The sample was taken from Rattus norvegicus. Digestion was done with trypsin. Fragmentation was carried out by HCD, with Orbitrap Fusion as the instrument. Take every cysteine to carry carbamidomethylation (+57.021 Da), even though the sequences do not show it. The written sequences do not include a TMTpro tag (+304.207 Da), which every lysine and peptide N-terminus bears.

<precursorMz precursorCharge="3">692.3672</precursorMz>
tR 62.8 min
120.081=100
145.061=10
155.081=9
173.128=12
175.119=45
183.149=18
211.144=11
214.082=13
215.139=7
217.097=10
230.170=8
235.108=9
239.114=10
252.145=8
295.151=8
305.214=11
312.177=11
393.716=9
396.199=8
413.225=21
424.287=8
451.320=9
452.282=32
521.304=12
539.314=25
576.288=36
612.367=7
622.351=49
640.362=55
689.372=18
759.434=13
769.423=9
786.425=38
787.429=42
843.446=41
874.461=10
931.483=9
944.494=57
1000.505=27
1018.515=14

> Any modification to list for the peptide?
No modifications to list.

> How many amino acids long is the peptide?
The peptide has 16 residues.

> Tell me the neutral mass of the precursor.
2074.080 Da, where the mass equals 3 times (m/z − 1.00728).

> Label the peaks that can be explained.
mz,ion
120.081,Imm-F
145.061,internal-SG
155.081,internal-GP
175.119,y1
183.149,internal-PL-CO
211.144,internal-PL
215.139,internal-IT
217.097,internal-FS-H2O
235.108,internal-FS
239.114,internal-TH
295.151,y2-NH3
305.214,tag ion
312.177,y2
393.716,y6²⁺
396.199,y3-NH3
413.225,y3
424.287,a1
452.282,b1
521.304,b2-H2O
539.314,b2
576.288,y4
612.367,a3
622.351,b3-H2O
640.362,b3
689.372,y5
759.434,a4
769.423,b4-H2O
786.425,y6
787.429,b4
843.446,y7
874.461,b5
931.483,b6
944.494,y8
1000.505,b7-H2O
1018.515,b7

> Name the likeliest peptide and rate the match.
* FSTFSGSITGPLYTHR - 0.99

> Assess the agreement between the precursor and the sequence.
The m/z should be 692.3676 in theory, so the error is -0.5 ppm.

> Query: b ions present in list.
b1, b2, b3, b4, b5, b6 and b7.

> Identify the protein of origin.
Neurofilament medium polypeptide (Nefm, P12839), residues 411 to 426.

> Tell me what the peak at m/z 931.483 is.
What appears at m/z 931.483 is b6, namely the first 6 residues (FSTFSG), charge 1+.